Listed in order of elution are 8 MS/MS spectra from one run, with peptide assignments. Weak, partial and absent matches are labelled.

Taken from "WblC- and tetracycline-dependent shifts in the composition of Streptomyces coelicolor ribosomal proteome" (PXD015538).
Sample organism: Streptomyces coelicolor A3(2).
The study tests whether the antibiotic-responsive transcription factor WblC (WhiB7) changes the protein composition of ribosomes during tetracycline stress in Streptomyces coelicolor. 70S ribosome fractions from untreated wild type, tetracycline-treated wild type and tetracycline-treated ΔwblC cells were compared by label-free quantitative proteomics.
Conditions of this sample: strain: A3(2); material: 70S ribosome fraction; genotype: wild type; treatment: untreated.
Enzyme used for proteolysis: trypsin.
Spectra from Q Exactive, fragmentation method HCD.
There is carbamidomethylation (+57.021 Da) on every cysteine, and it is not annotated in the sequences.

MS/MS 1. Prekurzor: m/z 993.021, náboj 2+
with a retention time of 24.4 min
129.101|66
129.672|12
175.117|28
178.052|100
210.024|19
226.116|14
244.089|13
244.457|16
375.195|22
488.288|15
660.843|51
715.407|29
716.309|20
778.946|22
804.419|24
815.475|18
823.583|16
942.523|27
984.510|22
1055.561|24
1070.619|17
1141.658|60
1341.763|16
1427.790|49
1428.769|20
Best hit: GGEADKSAQAKQVGALVAER, probability 0.90
Species: Streptomyces coelicolor
Order not shown by the fragments: G1-E3, A4-K6, S7-A8, Q12-V13, G14-V17, A18-E19
What each peak is:
129.101|66 "unassigned"
129.672|12 "unassigned"
175.117|28 "y1"
178.052|100 "unassigned"
210.024|19 "unassigned"
226.116|14 "unassigned"
244.089|13 "b3"
244.457|16 "unassigned"
375.195|22 "y3"
488.288|15 "unassigned"
660.843|51 "unassigned"
715.407|29 "y7"
716.309|20 "b8"
778.946|22 "unassigned"
804.419|24 "unassigned"
815.475|18 "unassigned"
823.583|16 "unassigned"
942.523|27 "y9"
984.510|22 "prec-NH3^2"
1055.561|24 "unassigned"
1070.619|17 "y10"
1141.658|60 "y11"
1341.763|16 "unassigned"
1427.790|49 "y14"
1428.769|20 "unassigned"

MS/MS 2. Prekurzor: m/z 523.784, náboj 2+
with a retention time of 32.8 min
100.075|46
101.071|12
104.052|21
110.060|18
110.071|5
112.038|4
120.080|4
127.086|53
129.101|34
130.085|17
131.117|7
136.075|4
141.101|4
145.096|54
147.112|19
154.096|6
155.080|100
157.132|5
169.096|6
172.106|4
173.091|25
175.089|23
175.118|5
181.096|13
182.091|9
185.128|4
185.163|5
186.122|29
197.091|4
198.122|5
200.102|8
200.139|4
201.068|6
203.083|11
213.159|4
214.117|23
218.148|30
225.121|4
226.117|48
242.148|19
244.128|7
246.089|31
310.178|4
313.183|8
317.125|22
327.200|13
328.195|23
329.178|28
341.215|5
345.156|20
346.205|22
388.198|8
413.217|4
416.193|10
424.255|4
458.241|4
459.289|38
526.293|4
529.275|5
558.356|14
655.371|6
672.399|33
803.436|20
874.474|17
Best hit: ATAMNVLQAK, probability 0.99
Species: Streptomyces coelicolor
Order not shown by the fragments: A1-T2
What each peak is:
100.075|46 "unassigned"
101.071|12 "Imm-Q"
104.052|21 "Imm-M"
110.060|18 "unassigned"
110.071|5 "unassigned"
112.038|4 "unassigned"
120.080|4 "unassigned"
127.086|53 "unassigned"
129.101|34 "y1-H2O"
130.085|17 "y1-NH3"
131.117|7 "unassigned"
136.075|4 "unassigned"
141.101|4 "unassigned"
145.096|54 "a2"
147.112|19 "y1"
154.096|6 "unassigned"
155.080|100 "b2-H2O"
157.132|5 "unassigned"
169.096|6 "unassigned"
172.106|4 "int(QA-CO)"
173.091|25 "b2"
175.089|23 "int(AM-CO)"
175.118|5 "unassigned"
181.096|13 "unassigned"
182.091|9 "unassigned"
185.128|4 "unassigned"
185.163|5 "int(VL-CO)"
186.122|29 "int(NV-CO)"
197.091|4 "unassigned"
198.122|5 "unassigned"
200.102|8 "int(QA)"
200.139|4 "y2-H2O"
201.068|6 "unassigned"
203.083|11 "int(AM)"
213.159|4 "int(VL)"
214.117|23 "int(NV)"
218.148|30 "y2"
225.121|4 "unassigned"
226.117|48 "b3-H2O"
242.148|19 "int(LQ)"
244.128|7 "b3"
246.089|31 "int(MN)"
310.178|4 "unassigned"
313.183|8 "int(LQA)"
317.125|22 "int(AMN)"
327.200|13 "int(NVL)"
328.195|23 "y3-H2O"
329.178|28 "y3-NH3"
341.215|5 "int(VLQ)"
345.156|20 "int(MNV)"
346.205|22 "y3"
388.198|8 "unassigned"
413.217|4 "unassigned"
416.193|10 "int(AMNV)"
424.255|4 "unassigned"
458.241|4 "int(MNVL)"
459.289|38 "y4"
526.293|4 "unassigned"
529.275|5 "unassigned"
558.356|14 "y5"
655.371|6 "y6-NH3"
672.399|33 "y6"
803.436|20 "y7"
874.474|17 "y8"

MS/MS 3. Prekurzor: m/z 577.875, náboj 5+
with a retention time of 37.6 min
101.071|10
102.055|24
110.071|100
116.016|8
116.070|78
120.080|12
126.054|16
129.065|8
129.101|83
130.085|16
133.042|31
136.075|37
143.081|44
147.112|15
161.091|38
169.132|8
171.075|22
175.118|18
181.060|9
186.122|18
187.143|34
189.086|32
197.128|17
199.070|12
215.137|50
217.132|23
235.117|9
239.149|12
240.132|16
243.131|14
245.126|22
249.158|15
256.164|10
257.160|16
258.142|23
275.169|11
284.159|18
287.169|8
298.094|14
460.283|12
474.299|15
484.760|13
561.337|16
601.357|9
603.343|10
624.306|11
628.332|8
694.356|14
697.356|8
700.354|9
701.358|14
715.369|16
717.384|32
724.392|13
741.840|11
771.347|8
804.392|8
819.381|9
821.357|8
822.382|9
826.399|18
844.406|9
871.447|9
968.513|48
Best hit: STIESGTIRAEVCSECHPFYTGKQK, probability 0.90
Species: Streptomyces coelicolor
Order not shown by the fragments: S1-T2, I3-V12, C13-H17, P18-F19, G22-K23
What each peak is:
101.071|10 "Imm-Q"
102.055|24 "Imm-E"
110.071|100 "Imm-H"
116.016|8 "unassigned"
116.070|78 "unassigned"
120.080|12 "Imm-F"
126.054|16 "unassigned"
129.065|8 "unassigned"
129.101|83 "y1-H2O"
130.085|16 "y1-NH3"
133.042|31 "Imm-C(cam)"
136.075|37 "Imm-Y"
143.081|44 "unassigned"
147.112|15 "y1"
161.091|38 "a2"
169.132|8 "unassigned"
171.075|22 "b2-H2O"
175.118|18 "unassigned"
181.060|9 "unassigned"
186.122|18 "unassigned"
187.143|34 "unassigned"
189.086|32 "b2"
197.128|17 "unassigned"
199.070|12 "unassigned"
215.137|50 "unassigned"
217.132|23 "unassigned"
235.117|9 "unassigned"
239.149|12 "unassigned"
240.132|16 "unassigned"
243.131|14 "unassigned"
245.126|22 "unassigned"
249.158|15 "unassigned"
256.164|10 "unassigned"
257.160|16 "y2-H2O"
258.142|23 "y2-NH3"
275.169|11 "y2"
284.159|18 "b3-H2O"
287.169|8 "int(TGK)"
298.094|14 "unassigned"
460.283|12 "y4"
474.299|15 "unassigned"
484.760|13 "y8^2"
561.337|16 "y5"
601.357|9 "unassigned"
603.343|10 "unassigned"
624.306|11 "unassigned"
628.332|8 "unassigned"
694.356|14 "unassigned"
697.356|8 "unassigned"
700.354|9 "unassigned"
701.358|14 "unassigned"
715.369|16 "unassigned"
717.384|32 "unassigned"
724.392|13 "y6"
741.840|11 "unassigned"
771.347|8 "unassigned"
804.392|8 "unassigned"
819.381|9 "unassigned"
821.357|8 "y13^2"
822.382|9 "unassigned"
826.399|18 "unassigned"
844.406|9 "unassigned"
871.447|9 "unassigned"
968.513|48 "y8"

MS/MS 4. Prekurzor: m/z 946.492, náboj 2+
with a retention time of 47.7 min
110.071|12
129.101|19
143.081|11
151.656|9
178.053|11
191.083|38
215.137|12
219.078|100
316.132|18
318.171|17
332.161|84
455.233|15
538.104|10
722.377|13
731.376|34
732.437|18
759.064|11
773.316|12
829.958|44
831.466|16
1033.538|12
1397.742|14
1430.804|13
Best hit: SMIVPAM[Oxidation]LGHTIAVHNGK, probability 0.90
Species: Streptomyces coelicolor
Order not shown by the fragments: S1-M2, P5-L8, G9-V14, N16-K18
What each peak is:
110.071|12 "Imm-H"
129.101|19 "y1-H2O"
143.081|11 "unassigned"
151.656|9 "unassigned"
178.053|11 "unassigned"
191.083|38 "a2"
215.137|12 "int(TI)"
219.078|100 "b2"
316.132|18 "unassigned"
318.171|17 "y3"
332.161|84 "b3"
455.233|15 "y4"
538.104|10 "unassigned"
722.377|13 "y14-H2O^2"
731.376|34 "y14^2"
732.437|18 "unassigned"
759.064|11 "unassigned"
773.316|12 "unassigned"
829.958|44 "unassigned"
831.466|16 "unassigned"
1033.538|12 "y10"
1397.742|14 "y14-CH4SO"
1430.804|13 "unassigned"

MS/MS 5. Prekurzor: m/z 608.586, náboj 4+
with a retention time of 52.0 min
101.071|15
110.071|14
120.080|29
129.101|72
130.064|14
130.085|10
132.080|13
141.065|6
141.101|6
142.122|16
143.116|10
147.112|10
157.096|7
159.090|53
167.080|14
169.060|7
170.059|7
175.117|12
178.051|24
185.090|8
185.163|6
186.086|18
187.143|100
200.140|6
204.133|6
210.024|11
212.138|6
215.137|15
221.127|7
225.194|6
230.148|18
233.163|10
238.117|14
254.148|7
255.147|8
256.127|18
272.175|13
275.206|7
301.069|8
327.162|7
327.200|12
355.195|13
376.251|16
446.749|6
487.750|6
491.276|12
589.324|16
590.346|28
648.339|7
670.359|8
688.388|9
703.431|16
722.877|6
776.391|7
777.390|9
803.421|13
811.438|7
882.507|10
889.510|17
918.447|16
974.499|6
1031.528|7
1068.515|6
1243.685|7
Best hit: TLGGIREM[Oxidation]SKVPSAVWIVDTKK, probability 0.90
Species: Streptomyces coelicolor
Order not shown by the fragments: T1-L2, G3-V11, P12-V15
What each peak is:
101.071|15 "unassigned"
110.071|14 "unassigned"
120.080|29 "unassigned"
129.101|72 "y1-H2O"
130.064|14 "unassigned"
130.085|10 "y1-NH3"
132.080|13 "unassigned"
141.065|6 "unassigned"
141.101|6 "unassigned"
142.122|16 "unassigned"
143.116|10 "unassigned"
147.112|10 "y1"
157.096|7 "unassigned"
159.090|53 "Imm-W"
167.080|14 "unassigned"
169.060|7 "unassigned"
170.059|7 "unassigned"
175.117|12 "unassigned"
178.051|24 "unassigned"
185.090|8 "unassigned"
185.163|6 "unassigned"
186.086|18 "unassigned"
187.143|100 "a2"
200.140|6 "unassigned"
204.133|6 "unassigned"
210.024|11 "unassigned"
212.138|6 "unassigned"
215.137|15 "b2"
221.127|7 "unassigned"
225.194|6 "unassigned"
230.148|18 "unassigned"
233.163|10 "unassigned"
238.117|14 "int(PSA-H2O)"
254.148|7 "b3-H2O"
255.147|8 "unassigned"
256.127|18 "int(PSA)"
272.175|13 "unassigned"
275.206|7 "y2"
301.069|8 "unassigned"
327.162|7 "unassigned"
327.200|12 "unassigned"
355.195|13 "int(VPSA)"
376.251|16 "y3"
446.749|6 "unassigned"
487.750|6 "unassigned"
491.276|12 "y4"
589.324|16 "unassigned"
590.346|28 "y5"
648.339|7 "unassigned"
670.359|8 "unassigned"
688.388|9 "unassigned"
703.431|16 "y6"
722.877|6 "unassigned"
776.391|7 "unassigned"
777.390|9 "unassigned"
803.421|13 "unassigned"
811.438|7 "unassigned"
882.507|10 "unassigned"
889.510|17 "y7"
918.447|16 "unassigned"
974.499|6 "unassigned"
1031.528|7 "unassigned"
1068.515|6 "unassigned"
1243.685|7 "y11"

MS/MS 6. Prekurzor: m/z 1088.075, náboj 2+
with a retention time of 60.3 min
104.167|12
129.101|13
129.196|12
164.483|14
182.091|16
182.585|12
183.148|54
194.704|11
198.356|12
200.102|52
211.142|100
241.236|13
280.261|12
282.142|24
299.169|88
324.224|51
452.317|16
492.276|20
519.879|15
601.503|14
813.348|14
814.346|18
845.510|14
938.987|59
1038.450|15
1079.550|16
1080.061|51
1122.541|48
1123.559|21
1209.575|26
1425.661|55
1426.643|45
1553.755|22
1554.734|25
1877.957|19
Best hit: QAVPLIKSESPLVGTGMEYR, probability 0.90
Species: Streptomyces coelicolor
Order not shown by the fragments: Q1-A2, P4-I6, S8-E9, P11-V13, G14-R20
What each peak is:
104.167|12 "unassigned"
129.101|13 "unassigned"
129.196|12 "unassigned"
164.483|14 "unassigned"
182.091|16 "b2-H2O"
182.585|12 "unassigned"
183.148|54 "int(PL-CO)"
194.704|11 "unassigned"
198.356|12 "unassigned"
200.102|52 "b2"
211.142|100 "int(PL)"
241.236|13 "unassigned"
280.261|12 "unassigned"
282.142|24 "b3-NH3"
299.169|88 "b3"
324.224|51 "int(PLI)"
452.317|16 "int(PLIK)"
492.276|20 "b5-NH3"
519.879|15 "unassigned"
601.503|14 "unassigned"
813.348|14 "y7"
814.346|18 "unassigned"
845.510|14 "unassigned"
938.987|59 "y17^2"
1038.450|15 "unassigned"
1079.550|16 "prec-NH3^2"
1080.061|51 "unassigned"
1122.541|48 "y10"
1123.559|21 "unassigned"
1209.575|26 "y11"
1425.661|55 "y13"
1426.643|45 "unassigned"
1553.755|22 "y14"
1554.734|25 "unassigned"
1877.957|19 "unassigned"

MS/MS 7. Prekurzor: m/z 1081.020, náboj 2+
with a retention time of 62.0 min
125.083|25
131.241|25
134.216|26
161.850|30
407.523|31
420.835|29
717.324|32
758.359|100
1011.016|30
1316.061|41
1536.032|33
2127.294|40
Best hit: MRHYEVM[Oxidation]VILDPDLEER, probability 0.40; M[Oxidation]RHYEVMVILDPDLEER, probability 0.20
What each peak is for the leading candidate:
125.083|25 "unassigned"
131.241|25 "unassigned"
134.216|26 "unassigned"
161.850|30 "unassigned"
407.523|31 "unassigned"
420.835|29 "unassigned"
717.324|32 "b5"
758.359|100 "y6"
1011.016|30 "unassigned"
1316.061|41 "unassigned"
1536.032|33 "unassigned"
2127.294|40 "unassigned"

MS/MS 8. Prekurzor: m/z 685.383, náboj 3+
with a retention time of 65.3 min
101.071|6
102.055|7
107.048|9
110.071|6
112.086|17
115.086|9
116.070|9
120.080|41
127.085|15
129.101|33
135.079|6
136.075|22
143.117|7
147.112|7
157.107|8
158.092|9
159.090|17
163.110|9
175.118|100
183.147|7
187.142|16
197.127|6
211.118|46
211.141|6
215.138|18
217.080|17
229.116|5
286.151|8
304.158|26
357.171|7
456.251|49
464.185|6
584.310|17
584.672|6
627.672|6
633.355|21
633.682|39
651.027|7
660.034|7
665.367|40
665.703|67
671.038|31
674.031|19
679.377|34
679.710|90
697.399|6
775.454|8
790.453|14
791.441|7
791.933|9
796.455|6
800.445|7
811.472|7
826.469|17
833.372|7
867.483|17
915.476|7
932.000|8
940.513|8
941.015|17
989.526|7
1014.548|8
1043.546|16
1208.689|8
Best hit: ARLDQLVALVETRREER, probability 0.99
Species: Streptomyces coelicolor
Order not shown by the fragments: A1-D4, A8-E11, T12-R14
What each peak is:
101.071|6 "Imm-Q"
102.055|7 "Imm-E"
107.048|9 "unassigned"
110.071|6 "unassigned"
112.086|17 "Imm-R-NH3"
115.086|9 "unassigned"
116.070|9 "unassigned"
120.080|41 "unassigned"
127.085|15 "unassigned"
129.101|33 "unassigned"
135.079|6 "unassigned"
136.075|22 "unassigned"
143.117|7 "unassigned"
147.112|7 "unassigned"
157.107|8 "y1-H2O"
158.092|9 "y1-NH3"
159.090|17 "unassigned"
163.110|9 "unassigned"
175.118|100 "y1"
183.147|7 "unassigned"
187.142|16 "unassigned"
197.127|6 "unassigned"
211.118|46 "b2-NH3"
211.141|6 "unassigned"
215.138|18 "unassigned"
217.080|17 "unassigned"
229.116|5 "unassigned"
286.151|8 "y2-H2O"
304.158|26 "y2"
357.171|7 "int(LDQ)"
456.251|49 "b4"
464.185|6 "unassigned"
584.310|17 "b5"
584.672|6 "unassigned"
627.672|6 "unassigned"
633.355|21 "unassigned"
633.682|39 "unassigned"
651.027|7 "unassigned"
660.034|7 "unassigned"
665.367|40 "unassigned"
665.703|67 "unassigned"
671.038|31 "unassigned"
674.031|19 "unassigned"
679.377|34 "y11^2"
679.710|90 "prec-NH3^3"
697.399|6 "b6"
775.454|8 "unassigned"
790.453|14 "unassigned"
791.441|7 "unassigned"
791.933|9 "unassigned"
796.455|6 "b7"
800.445|7 "unassigned"
811.472|7 "b14^2"
826.469|17 "unassigned"
833.372|7 "unassigned"
867.483|17 "b15-NH3^2"
915.476|7 "unassigned"
932.000|8 "b16-NH3^2"
940.513|8 "b16^2"
941.015|17 "b16^2+i"
989.526|7 "unassigned"
1014.548|8 "unassigned"
1043.546|16 "unassigned"
1208.689|8 "b11"